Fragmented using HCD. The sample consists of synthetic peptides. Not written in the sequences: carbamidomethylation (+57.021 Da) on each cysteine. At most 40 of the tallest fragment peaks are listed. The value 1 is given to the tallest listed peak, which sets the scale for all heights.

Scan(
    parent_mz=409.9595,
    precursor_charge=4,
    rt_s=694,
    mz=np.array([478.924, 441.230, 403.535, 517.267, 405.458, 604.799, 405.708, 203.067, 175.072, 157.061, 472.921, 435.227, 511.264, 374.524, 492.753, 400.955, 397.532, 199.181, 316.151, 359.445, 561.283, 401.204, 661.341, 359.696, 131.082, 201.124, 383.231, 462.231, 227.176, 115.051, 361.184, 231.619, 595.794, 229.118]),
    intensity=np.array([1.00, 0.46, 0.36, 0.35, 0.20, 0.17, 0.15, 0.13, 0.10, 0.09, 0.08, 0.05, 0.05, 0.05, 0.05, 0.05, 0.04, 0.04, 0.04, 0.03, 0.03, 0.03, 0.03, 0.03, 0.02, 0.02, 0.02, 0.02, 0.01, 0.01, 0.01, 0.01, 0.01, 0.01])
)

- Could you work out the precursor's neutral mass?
  The value is 1635.809 Da, the product of (m/z − 1.00728) and 4.

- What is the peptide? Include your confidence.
  1. SDLISHQRTHTGER 0.99

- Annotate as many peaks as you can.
  * 478.92 = y12+++
* 441.23 = y11+++
* 403.54 = y10+++
* 517.27 = y13+++
* 405.46 = prec-H2O++++
* 604.80 = y10++
* 405.71 = prec-NH3++++
* 203.07 = b2
* 175.07 = a2
* 374.52 = y9+++
* 492.75 = y8++
* 199.18 = int. LI-CO
* 316.15 = b3
* 359.45 = y12++++
* 561.28 = y9++
* 661.34 = y11++
* 359.70 = y12++++ M+1
* 201.12 = int. IS
* 462.23 = y4
* 227.18 = int. LI
* 361.18 = y3
* 231.62 = y4++
* 595.79 = y10-H2O++
* 229.12 = int. DL